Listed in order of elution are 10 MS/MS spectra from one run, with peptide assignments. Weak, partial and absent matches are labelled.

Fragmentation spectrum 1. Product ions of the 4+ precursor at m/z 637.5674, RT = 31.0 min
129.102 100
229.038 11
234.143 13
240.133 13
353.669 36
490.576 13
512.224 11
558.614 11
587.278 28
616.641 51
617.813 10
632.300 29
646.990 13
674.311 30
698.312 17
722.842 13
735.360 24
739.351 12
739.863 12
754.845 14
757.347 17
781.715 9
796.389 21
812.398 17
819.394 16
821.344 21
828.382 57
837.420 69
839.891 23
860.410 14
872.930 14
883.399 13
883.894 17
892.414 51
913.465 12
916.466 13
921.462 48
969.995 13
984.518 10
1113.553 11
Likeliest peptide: KHMDPPPAPVQDRSPSPRHPDVS - 90%
Mods: none; Molecular formula: C109H171N35O34S; Theoretical neutral mass: 2546.2448 Da; Mass error: -1.7 ppm; Protein: Microtubule-associated protein 1B (MAP1B, P46821); Position in protein: 2196-2218
Fragment assignments:
129.102 100 unknown
229.038 11 unknown
234.143 13 unknown
240.133 13 unknown
353.669 36 b6²⁺
490.576 13 b13³⁺
512.224 11 b4
558.614 11 y15³⁺
587.278 28 unknown
616.641 51 unknown
617.813 10 y11²⁺
632.300 29 unknown
646.990 13 y18³⁺
674.311 30 unknown
698.312 17 unknown
722.842 13 unknown
735.360 24 b13²⁺
739.351 12 y13²⁺
739.863 12 unknown
754.845 14 unknown
757.347 17 unknown
781.715 9 b21³⁺
796.389 21 unknown
812.398 17 unknown
819.394 16 unknown
821.344 21 unknown
828.382 57 unknown
837.420 69 y15²⁺
839.891 23 unknown
860.410 14 unknown
872.930 14 y16²⁺
883.399 13 unknown
883.894 17 unknown
892.414 51 unknown
913.465 12 unknown
916.466 13 unknown
921.462 48 y17²⁺
969.995 13 y18²⁺
984.518 10 unknown
1113.553 11 unknown

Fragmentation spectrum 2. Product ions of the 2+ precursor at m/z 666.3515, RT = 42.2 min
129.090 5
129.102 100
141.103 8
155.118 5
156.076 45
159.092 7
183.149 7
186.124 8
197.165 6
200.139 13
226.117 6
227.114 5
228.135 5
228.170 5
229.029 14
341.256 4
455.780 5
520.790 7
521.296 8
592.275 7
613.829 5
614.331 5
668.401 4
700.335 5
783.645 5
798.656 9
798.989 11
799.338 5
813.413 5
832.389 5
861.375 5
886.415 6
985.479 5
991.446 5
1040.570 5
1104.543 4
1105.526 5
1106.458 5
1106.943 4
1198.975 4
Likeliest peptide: KVIADNVKD(cam)WS - 20%; alternatively KVIADNVK(cam)DWS - 20%; alternatively none of these - 60%
Positional isomers that this scan does not fully resolve.
Fragment assignments under the best match:
129.090 5 unknown
129.102 100 unknown
141.103 8 unknown
155.118 5 unknown
156.076 45 unknown
159.092 7 imm W
183.149 7 unknown
186.124 8 unknown
197.165 6 unknown
200.139 13 unknown
226.117 6 unknown
227.114 5 unknown
228.135 5 unknown
228.170 5 b2
229.029 14 unknown
341.256 4 b3
455.780 5 unknown
520.790 7 b9²⁺
521.296 8 b9²⁺ iso1
592.275 7 y4
613.829 5 b10²⁺
614.331 5 b10²⁺ iso1
668.401 4 unknown
700.335 5 unknown
783.645 5 unknown
798.656 9 unknown
798.989 11 unknown
799.338 5 unknown
813.413 5 unknown
832.389 5 unknown
861.375 5 unknown
886.415 6 unknown
985.479 5 unknown
991.446 5 y8
1040.570 5 b9
1104.543 4 unknown
1105.526 5 unknown
1106.458 5 unknown
1106.943 4 unknown
1198.975 4 unknown

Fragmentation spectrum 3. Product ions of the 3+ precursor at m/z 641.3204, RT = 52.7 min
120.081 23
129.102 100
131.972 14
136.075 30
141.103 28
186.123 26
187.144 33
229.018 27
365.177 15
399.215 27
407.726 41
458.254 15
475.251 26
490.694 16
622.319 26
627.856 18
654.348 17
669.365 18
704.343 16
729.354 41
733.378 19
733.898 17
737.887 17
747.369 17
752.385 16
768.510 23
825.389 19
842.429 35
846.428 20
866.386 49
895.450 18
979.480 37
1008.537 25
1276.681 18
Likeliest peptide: KNKDDQITLDEFK(cam)EAA - 20%; alternatively KNKDDQITLDEFKE(cam)AA - 20%; alternatively none of these - 60%
Positional isomers that this scan does not fully resolve.
Fragment assignments under the best match:
120.081 23 imm F
129.102 100 unknown
131.972 14 unknown
136.075 30 unknown
141.103 28 unknown
186.123 26 b3²⁺
187.144 33 unknown
229.018 27 unknown
365.177 15 b6²⁺
399.215 27 unknown
407.726 41 unknown
458.254 15 unknown
475.251 26 y4
490.694 16 unknown
622.319 26 y5
627.856 18 unknown
654.348 17 unknown
669.365 18 unknown
704.343 16 unknown
729.354 41 b6
733.378 19 unknown
733.898 17 unknown
737.887 17 unknown
747.369 17 unknown
752.385 16 unknown
768.510 23 unknown
825.389 19 unknown
842.429 35 b7
846.428 20 unknown
866.386 49 y7
895.450 18 unknown
979.480 37 y8
1008.537 25 unknown
1276.681 18 unknown

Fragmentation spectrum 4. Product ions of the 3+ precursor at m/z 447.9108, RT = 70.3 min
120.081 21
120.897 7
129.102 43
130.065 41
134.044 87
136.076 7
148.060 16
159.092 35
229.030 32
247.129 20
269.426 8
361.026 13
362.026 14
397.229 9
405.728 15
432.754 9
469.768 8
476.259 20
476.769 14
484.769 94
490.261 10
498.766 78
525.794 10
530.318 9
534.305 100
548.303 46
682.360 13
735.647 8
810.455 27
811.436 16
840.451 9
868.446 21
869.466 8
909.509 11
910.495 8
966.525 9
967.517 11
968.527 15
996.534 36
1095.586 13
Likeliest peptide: KGSFK(me2)YAWVLD - 35%; alternatively none of these - 65%
Fragment assignments:
120.081 21 imm F
120.897 7 unknown
129.102 43 unknown
130.065 41 unknown
134.044 87 y1
136.076 7 imm Y
148.060 16 unknown
159.092 35 imm W
229.030 32 unknown
247.129 20 y2
269.426 8 unknown
361.026 13 unknown
362.026 14 unknown
397.229 9 unknown
405.728 15 b7²⁺
432.754 9 unknown
469.768 8 unknown
476.259 20 unknown
476.769 14 unknown
484.769 94 unknown
490.261 10 b8-NH3²⁺
498.766 78 b8²⁺
525.794 10 unknown
530.318 9 unknown
534.305 100 unknown
548.303 46 b9²⁺
682.360 13 unknown
735.647 8 unknown
810.455 27 b7
811.436 16 unknown
840.451 9 unknown
868.446 21 unknown
869.466 8 unknown
909.509 11 unknown
910.495 8 unknown
966.525 9 unknown
967.517 11 unknown
968.527 15 unknown
996.534 36 b8
1095.586 13 b9

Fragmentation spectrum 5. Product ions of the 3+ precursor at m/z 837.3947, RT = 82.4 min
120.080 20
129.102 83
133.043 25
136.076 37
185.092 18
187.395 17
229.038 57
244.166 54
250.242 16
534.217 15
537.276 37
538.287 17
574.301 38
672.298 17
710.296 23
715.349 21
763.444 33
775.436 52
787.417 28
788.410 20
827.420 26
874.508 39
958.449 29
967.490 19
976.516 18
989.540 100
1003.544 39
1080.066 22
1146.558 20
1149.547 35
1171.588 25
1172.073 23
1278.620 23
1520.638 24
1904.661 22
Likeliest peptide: KC(cam)NQIANELC(cam)EC(cam)PELLGSAFR isolated at M+1 - 90%
Mods: carbamidomethylation on C2, carbamidomethylation on C10 and carbamidomethylation on C12; Molecular formula: C104H169N31O35S3; Theoretical neutral mass: 2508.1560 Da; Protein: Glutamate--cysteine ligase catalytic subunit (GCLC, P48506); Position in protein: 604-624
Fragment assignments:
120.080 20 imm F
129.102 83 unknown
133.043 25 imm C(cam)
136.076 37 unknown
185.092 18 unknown
187.395 17 unknown
229.038 57 unknown
244.166 54 unknown
250.242 16 unknown
534.217 15 unknown
537.276 37 y5
538.287 17 unknown
574.301 38 unknown
672.298 17 b11-NH3²⁺
710.296 23 unknown
715.349 21 b6
763.444 33 y7
775.436 52 unknown
787.417 28 unknown
788.410 20 unknown
827.420 26 unknown
874.508 39 unknown
958.449 29 b8
967.490 19 unknown
976.516 18 unknown
989.540 100 y9
1003.544 39 unknown
1080.066 22 unknown
1146.558 20 unknown
1149.547 35 unknown
1171.588 25 unknown
1172.073 23 unknown
1278.620 23 y11
1520.638 24 b12
1904.661 22 unknown

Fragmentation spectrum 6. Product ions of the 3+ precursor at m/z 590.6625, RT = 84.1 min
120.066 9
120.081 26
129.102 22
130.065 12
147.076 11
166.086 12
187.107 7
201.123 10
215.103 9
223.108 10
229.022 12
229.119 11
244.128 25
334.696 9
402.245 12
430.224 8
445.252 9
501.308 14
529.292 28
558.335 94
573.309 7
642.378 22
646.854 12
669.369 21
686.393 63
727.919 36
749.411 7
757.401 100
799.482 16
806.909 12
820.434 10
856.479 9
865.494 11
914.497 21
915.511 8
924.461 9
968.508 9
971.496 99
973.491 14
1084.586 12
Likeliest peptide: RIC(cam)VLDVDLQGVRNI - 99%
Mods: carbamidomethylation on C3; Molecular formula: C75H132N24O23S; Theoretical neutral mass: 1768.9618 Da; Mass error: +2.2 ppm; Protein: Guanylate kinase (GUK1, Q16774); Position in protein: 96-110
Fragment assignments:
120.066 9 unknown
120.081 26 unknown
129.102 22 unknown
130.065 12 unknown
147.076 11 unknown
166.086 12 unknown
187.107 7 DV-CO internal
201.123 10 unknown
215.103 9 DV internal
223.108 10 unknown
229.022 12 unknown
229.119 11 y2-NH3
244.128 25 unknown
334.696 9 unknown
402.245 12 y3
430.224 8 b3
445.252 9 unknown
501.308 14 y4
529.292 28 b4
558.335 94 y5
573.309 7 unknown
642.378 22 b5
646.854 12 unknown
669.369 21 y6-NH3
686.393 63 y6
727.919 36 unknown
749.411 7 unknown
757.401 100 b6
799.482 16 y7
806.909 12 unknown
820.434 10 unknown
856.479 9 b7
865.494 11 unknown
914.497 21 y8
915.511 8 unknown
924.461 9 unknown
968.508 9 unknown
971.496 99 b8
973.491 14 unknown
1084.586 12 b9

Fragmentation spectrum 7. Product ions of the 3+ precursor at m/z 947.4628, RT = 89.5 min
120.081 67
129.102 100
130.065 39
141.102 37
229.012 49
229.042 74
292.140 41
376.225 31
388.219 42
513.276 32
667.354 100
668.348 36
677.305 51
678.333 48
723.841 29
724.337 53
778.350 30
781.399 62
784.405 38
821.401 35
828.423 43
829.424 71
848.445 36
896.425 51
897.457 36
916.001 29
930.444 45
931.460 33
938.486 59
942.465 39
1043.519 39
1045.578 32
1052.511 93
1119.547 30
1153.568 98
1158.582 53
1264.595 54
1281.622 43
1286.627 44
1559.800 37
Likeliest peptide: (cam)-KTTPTGWTLDQC(cam)IQTGVDNPGHPFI - 25%; alternatively K(cam)TTPTGWTLDQC(cam)IQTGVDNPGHPFI - 10%; alternatively none of these - 65%
Positional isomers that this scan does not fully resolve.
Fragment assignments under the best match:
120.081 67 imm F
129.102 100 unknown
130.065 39 unknown
141.102 37 unknown
229.012 49 unknown
229.042 74 unknown
292.140 41 PGH internal
376.225 31 y3
388.219 42 b3
513.276 32 y4
667.354 100 y6
668.348 36 unknown
677.305 51 unknown
678.333 48 unknown
723.841 29 b12²⁺
724.337 53 unknown
778.350 30 unknown
781.399 62 y7
784.405 38 unknown
821.401 35 unknown
828.423 43 unknown
829.424 71 b7
848.445 36 unknown
896.425 51 y8
897.457 36 unknown
916.001 29 unknown
930.444 45 unknown
931.460 33 unknown
938.486 59 unknown
942.465 39 unknown
1043.519 39 unknown
1045.578 32 unknown
1052.511 93 y10
1119.547 30 unknown
1153.568 98 y11
1158.582 53 b10
1264.595 54 y12-NH3
1281.622 43 y12
1286.627 44 b11
1559.800 37 unknown

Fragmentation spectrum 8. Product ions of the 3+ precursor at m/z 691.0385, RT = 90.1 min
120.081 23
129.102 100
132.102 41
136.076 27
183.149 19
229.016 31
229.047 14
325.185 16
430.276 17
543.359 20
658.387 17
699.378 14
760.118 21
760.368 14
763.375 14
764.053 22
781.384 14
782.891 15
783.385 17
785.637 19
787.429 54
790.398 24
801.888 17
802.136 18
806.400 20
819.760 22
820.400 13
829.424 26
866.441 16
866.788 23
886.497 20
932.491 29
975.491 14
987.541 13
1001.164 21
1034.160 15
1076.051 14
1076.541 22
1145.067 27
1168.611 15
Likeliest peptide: KGVGIISEGNETVEDIAARL - 90%
Mods: none; Molecular formula: C88H151N25O32; Theoretical neutral mass: 2070.0957 Da; Mass error: -1.0 ppm
Fragment assignments:
120.081 23 unknown
129.102 100 unknown
132.102 41 y1
136.076 27 unknown
183.149 19 unknown
229.016 31 unknown
229.047 14 unknown
325.185 16 b4-NH3
430.276 17 y4
543.359 20 y5
658.387 17 y6
699.378 14 unknown
760.118 21 unknown
760.368 14 unknown
763.375 14 unknown
764.053 22 unknown
781.384 14 unknown
782.891 15 unknown
783.385 17 unknown
785.637 19 unknown
787.429 54 y7
790.398 24 unknown
801.888 17 unknown
802.136 18 unknown
806.400 20 unknown
819.760 22 unknown
820.400 13 unknown
829.424 26 unknown
866.441 16 unknown
866.788 23 unknown
886.497 20 y8
932.491 29 unknown
975.491 14 unknown
987.541 13 y9
1001.164 21 unknown
1034.160 15 unknown
1076.051 14 unknown
1076.541 22 unknown
1145.067 27 unknown
1168.611 15 unknown

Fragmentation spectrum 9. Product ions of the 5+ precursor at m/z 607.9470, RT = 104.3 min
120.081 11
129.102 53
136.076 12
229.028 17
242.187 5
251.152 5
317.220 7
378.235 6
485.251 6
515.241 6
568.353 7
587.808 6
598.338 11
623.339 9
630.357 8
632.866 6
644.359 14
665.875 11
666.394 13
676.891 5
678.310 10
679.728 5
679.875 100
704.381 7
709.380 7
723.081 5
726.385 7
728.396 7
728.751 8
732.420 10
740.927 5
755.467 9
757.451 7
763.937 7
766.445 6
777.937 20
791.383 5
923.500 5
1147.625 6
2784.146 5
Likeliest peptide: KADEAYLIGRGLAPVQAYLHIPDIIKVA isolated at M+1 - 90%
Mods: none; Molecular formula: C141H228N36O38; Theoretical neutral mass: 3033.7015 Da; Protein: Pyruvate carboxylase, mitochondrial (PC, P11498); Position in protein: 79-106
Fragment assignments:
120.081 11 unknown
129.102 53 unknown
136.076 12 imm Y
229.028 17 unknown
242.187 5 IK internal
251.152 5 LH internal
317.220 7 y3
378.235 6 y7²⁺
485.251 6 AYLH internal
515.241 6 b5
568.353 7 unknown
587.808 6 b11²⁺
598.338 11 unknown
623.339 9 unknown
630.357 8 unknown
632.866 6 y11-NH3²⁺
644.359 14 b12²⁺
665.875 11 unknown
666.394 13 unknown
676.891 5 y12²⁺
678.310 10 b6
679.728 5 unknown
679.875 100 b13²⁺
704.381 7 unknown
709.380 7 unknown
723.081 5 unknown
726.385 7 unknown
728.396 7 b14²⁺
728.751 8 unknown
732.420 10 y13-NH3²⁺
740.927 5 y13²⁺
755.467 9 y7
757.451 7 unknown
763.937 7 unknown
766.445 6 unknown
777.937 20 b15²⁺
791.383 5 b7
923.500 5 unknown
1147.625 6 unknown
2784.146 5 unknown

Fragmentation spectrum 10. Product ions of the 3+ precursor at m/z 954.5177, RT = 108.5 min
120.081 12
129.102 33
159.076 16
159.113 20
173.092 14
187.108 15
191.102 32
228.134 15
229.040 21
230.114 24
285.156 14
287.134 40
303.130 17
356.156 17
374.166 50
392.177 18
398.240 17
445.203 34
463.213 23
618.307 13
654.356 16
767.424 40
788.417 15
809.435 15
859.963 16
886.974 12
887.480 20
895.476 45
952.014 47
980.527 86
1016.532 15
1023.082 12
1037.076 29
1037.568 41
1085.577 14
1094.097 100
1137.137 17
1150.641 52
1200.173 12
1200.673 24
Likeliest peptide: SVSDKTGLVEFARNLTALGLNLVASGGTA - 99%
Mods: none; Molecular formula: C124H209N35O42; Theoretical neutral mass: 2860.5294 Da; Mass error: +0.6 ppm; Protein: Bifunctional purine biosynthesis protein ATIC (ATIC, P31939); Position in protein: 10-38
Fragment assignments:
120.081 12 imm F
129.102 33 unknown
159.076 16 TG internal
159.113 20 a2
173.092 14 y2-H2O
187.108 15 b2
191.102 32 y2
228.134 15 NL internal
229.040 21 unknown
230.114 24 y3-H2O
285.156 14 GLN internal
287.134 40 y4-H2O
303.130 17 SGGT internal
356.156 17 unknown
374.166 50 y5-H2O
392.177 18 y5
398.240 17 LGLN internal
445.203 34 y6-H2O
463.213 23 y6
618.307 13 b6
654.356 16 unknown
767.424 40 unknown
788.417 15 b8
809.435 15 b15²⁺
859.963 16 b16²⁺
886.974 12 b17-NH3²⁺
887.480 20 b9
895.476 45 b17²⁺
952.014 47 b18²⁺
980.527 86 b19²⁺
1016.532 15 b10
1023.082 12 unknown
1037.076 29 b20²⁺
1037.568 41 y21²⁺
1085.577 14 b21-NH3²⁺
1094.097 100 b21²⁺
1137.137 17 unknown
1150.641 52 b22²⁺
1200.173 12 b23²⁺
1200.673 24 b23²⁺ iso1

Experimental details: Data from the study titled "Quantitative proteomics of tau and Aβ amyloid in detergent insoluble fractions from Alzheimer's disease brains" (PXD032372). The origin of the sample is Homo sapiens. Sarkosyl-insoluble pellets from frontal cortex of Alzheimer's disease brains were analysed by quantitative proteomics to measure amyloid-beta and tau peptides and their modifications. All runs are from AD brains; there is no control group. 1% sarkosyl extraction of frontal cortex, 100,000g pellet, trypsin or Lys-N digestion, stable isotope labelled standards, label-free LC-MS/MS on Orbitrap. Recorded for this sample: material: frontal cortex; clinical group: Alzheimer's disease. The digesting enzyme was Lys-N. Mass spectrometer Orbitrap Eclipse, fragmentation HCD.